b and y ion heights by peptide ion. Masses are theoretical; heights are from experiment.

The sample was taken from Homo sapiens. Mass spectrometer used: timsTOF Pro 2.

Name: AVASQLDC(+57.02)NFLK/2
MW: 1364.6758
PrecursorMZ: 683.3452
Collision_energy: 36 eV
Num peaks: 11
260.20 28 y2
329.18 65 b4
407.27 69 y3
521.31 71 y4
681.34 23 y5
796.37 77 y6
909.45 100 y7
1037.51 55 y8
1106.49 21 b10
1124.54 49 y9
1195.58 42 y10

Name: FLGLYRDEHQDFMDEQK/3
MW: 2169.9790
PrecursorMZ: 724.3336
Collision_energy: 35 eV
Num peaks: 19
318.18 100 b3
404.21 22 y3
519.24 32 y4
566.28 32 b9++
650.28 52 y5
653.77 58 y10++
687.83 72 b11++
761.36 28 b12++
797.35 61 y6
826.88 71 b13++
865.46 79 b7
884.39 71 b14++
912.38 47 y7
927.41 66 y14++
948.91 49 b15++
955.92 78 y15++
994.50 35 b8
1012.46 49 y16++
1040.44 11 y8

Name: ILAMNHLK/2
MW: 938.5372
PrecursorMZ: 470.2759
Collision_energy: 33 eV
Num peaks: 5
397.26 57 y3
511.30 100 y4
642.34 39 y5
713.38 62 y6
826.46 56 y7

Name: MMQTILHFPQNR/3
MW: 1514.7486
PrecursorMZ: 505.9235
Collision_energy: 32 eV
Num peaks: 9
399.70 57 y6++
456.25 62 y7++
514.27 100 y4
627.34 75 y10++
661.34 88 y5
798.40 19 y6
911.48 52 y7
1024.57 43 y8
1125.62 16 y9

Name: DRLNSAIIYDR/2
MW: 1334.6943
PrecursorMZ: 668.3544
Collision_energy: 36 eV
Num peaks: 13
290.15 39 y2
453.21 100 y3
566.29 23 y4
586.29 22 b5
657.33 56 b6
679.38 51 y5
750.41 44 y6
770.42 31 b7
837.45 34 y7
883.50 28 b8
951.49 14 y8
1064.57 42 y9
1161.59 23 b10

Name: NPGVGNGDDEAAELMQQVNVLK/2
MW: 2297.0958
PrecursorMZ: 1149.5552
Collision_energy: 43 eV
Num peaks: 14
269.12 93 b3
368.19 17 b4
425.21 84 b5
473.31 68 y4
572.38 26 y5
700.44 92 y6
826.33 63 b9
828.49 72 y7
955.38 29 b10
959.53 92 y8
1097.45 54 b12
1272.70 100 y11
1470.62 49 b15
1472.78 53 y13

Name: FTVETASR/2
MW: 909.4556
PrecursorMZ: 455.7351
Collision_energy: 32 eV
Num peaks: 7
249.12 27 b2
333.19 9 y3
434.24 53 y4
477.23 13 b4
563.28 80 y5
662.35 100 y6
763.39 51 y7

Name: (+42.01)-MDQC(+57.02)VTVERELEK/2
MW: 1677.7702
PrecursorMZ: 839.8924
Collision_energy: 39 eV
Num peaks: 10
289.09 100 b2
417.14 54 b3
577.17 15 b4
676.24 21 b5
803.43 23 y6
876.36 30 b7
902.49 38 y7
1003.54 15 y8
1262.64 6 y10
1403.63 21 b11

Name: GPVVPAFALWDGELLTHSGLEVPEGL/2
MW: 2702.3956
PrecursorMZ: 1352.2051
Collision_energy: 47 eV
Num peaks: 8
254.15 27 b3
415.22 100 y4
514.29 32 y5
643.33 29 y6
668.38 34 b7
813.44 43 y8
900.47 14 y9
1037.53 22 y10

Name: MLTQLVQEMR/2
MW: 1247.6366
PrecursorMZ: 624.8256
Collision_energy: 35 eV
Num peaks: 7
245.13 100 b2
306.16 77 y2
563.26 50 y4
662.33 10 y5
775.41 69 y6
903.47 70 y7
1004.52 39 y8